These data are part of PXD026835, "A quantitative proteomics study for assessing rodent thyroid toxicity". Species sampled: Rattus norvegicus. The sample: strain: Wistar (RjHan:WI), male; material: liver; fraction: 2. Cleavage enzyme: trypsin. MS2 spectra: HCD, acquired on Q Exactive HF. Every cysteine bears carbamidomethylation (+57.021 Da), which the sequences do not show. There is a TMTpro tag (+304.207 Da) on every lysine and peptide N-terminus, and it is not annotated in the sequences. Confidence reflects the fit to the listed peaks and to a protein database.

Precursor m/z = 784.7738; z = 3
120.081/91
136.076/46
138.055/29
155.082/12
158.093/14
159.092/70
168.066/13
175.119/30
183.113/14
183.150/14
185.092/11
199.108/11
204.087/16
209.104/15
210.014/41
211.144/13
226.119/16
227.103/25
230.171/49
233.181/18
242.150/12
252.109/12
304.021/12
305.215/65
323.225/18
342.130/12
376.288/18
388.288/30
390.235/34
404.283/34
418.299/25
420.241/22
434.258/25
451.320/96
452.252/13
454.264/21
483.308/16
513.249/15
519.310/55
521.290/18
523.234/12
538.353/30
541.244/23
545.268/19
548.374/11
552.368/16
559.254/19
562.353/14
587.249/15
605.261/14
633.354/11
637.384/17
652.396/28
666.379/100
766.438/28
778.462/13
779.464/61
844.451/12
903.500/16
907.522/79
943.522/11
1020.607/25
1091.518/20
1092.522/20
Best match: VDFLQLMLNAHNNSK - secure, 99%
Modifications: only the fixed ones; Chemical formula: C92[13C]14H172N24[15N]4O29S; Theoretical neutral mass: 2351.2917 Da; Bonds covered: 11 of 14; Source protein: Cytochrome P450 3A2 (Cyp3a2, P05183); Location: 269-283; Measured neutral mass: 2351.300 Da
Fragment assignments:
120.08,immonium F
305.22,whole tag
376.29,a1
404.28,b1
451.32,y1
452.25,y5²⁺
519.31,b2
538.35,y2
652.40,y3
666.38,b3
766.44,y4
779.46,b4
903.50,y5
907.52,b5
1020.61,b6